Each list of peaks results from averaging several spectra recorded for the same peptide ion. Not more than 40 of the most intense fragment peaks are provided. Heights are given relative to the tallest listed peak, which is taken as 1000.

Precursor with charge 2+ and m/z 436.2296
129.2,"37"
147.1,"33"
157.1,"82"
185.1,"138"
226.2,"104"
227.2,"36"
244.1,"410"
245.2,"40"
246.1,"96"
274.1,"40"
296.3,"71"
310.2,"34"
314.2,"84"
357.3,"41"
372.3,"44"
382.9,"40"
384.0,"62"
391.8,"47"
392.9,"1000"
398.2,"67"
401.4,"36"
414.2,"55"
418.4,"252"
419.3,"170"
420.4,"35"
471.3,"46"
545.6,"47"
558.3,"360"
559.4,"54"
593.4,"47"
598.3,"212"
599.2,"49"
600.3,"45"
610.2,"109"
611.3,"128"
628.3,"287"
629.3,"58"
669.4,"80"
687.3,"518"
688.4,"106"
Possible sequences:
1) SPESNIPK: secure
Molecular formula: C37H62N10O14 | Share of listed intensity explained: 70% | Cleavages seen: 7 of 7 | Protein match: LETM1 domain-containing protein mdm28, mitochondrial (mdm28, O13920) | Location: 462-469 | Taxon: Schizosaccharomyces pombe
Peak identities: 147.1 = y1+ +K, 244.1 = y2+ +P, 357.3 = y3+ +I, 471.3 = y4+ +N, 558.3 = y5+ +S, 687.3 = y6+ +E, 392.9 = y7++ +P, 185.1 = b2+ +SP, 314.2 = b3+ +E, 628.3 = b6+ +SNI, 226.2 = y2-H2O+, 669.4 = y6-H2O+, 610.2 = b6-H2O+, 611.3 = b6-NH3+, 157.1 = a2+, 559.4 = y5+ M+1, 629.3 = b6+ M+1, 688.4 = y6+ M+1

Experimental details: The biological material was derived from Schizosaccharomyces pombe. Fragment ions were generated by CID. Expect fragment mass errors of up to 0.5 m/z.